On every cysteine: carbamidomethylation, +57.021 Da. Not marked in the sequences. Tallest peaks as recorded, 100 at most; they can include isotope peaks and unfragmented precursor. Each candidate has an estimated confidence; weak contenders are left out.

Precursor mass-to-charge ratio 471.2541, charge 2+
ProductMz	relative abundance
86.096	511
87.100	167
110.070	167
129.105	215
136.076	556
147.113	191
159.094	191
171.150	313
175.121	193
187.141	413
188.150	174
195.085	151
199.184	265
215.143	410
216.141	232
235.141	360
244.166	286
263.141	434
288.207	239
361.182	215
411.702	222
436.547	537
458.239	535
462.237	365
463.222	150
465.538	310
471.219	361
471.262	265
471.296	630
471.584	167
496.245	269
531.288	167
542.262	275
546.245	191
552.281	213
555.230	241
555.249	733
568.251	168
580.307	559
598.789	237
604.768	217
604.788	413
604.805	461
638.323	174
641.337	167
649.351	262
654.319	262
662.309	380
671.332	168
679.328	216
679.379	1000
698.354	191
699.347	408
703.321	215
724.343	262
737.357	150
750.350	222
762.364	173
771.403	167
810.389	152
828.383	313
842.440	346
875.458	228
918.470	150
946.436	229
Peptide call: VYVYELR (firm, 98%)
Modifications: none | Formula: C45H68N10O12 | Theoretical neutral mass: 940.5018 Da | Backbone bonds with an ion: 5 of 6 | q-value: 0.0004 | Protein: Integrin alpha-11 (ITGA11, Q9UKX5) | Order not fixed by the main ion series: Y4-E5
Peak labels:
679.379	y5
555.249	YVYE internal
580.307	y4
136.076	imm Y
86.096	imm L/I
263.141	b2
235.141	a2
842.440	y6
471.262	precursor++
654.319	b5
288.207	y2
175.121	y1

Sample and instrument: The specimen is from Homo sapiens. Deep one-shot shotgun proteome profiling of an adult human dermal fibroblast cell line using a two-meter monolithic silica C18 capillary column without prefractionation. Triplicate measurements were merged to build a customised protein database for a project on iPS cells. The protease here was trypsin. Mass spectrometer: TripleTOF 5600.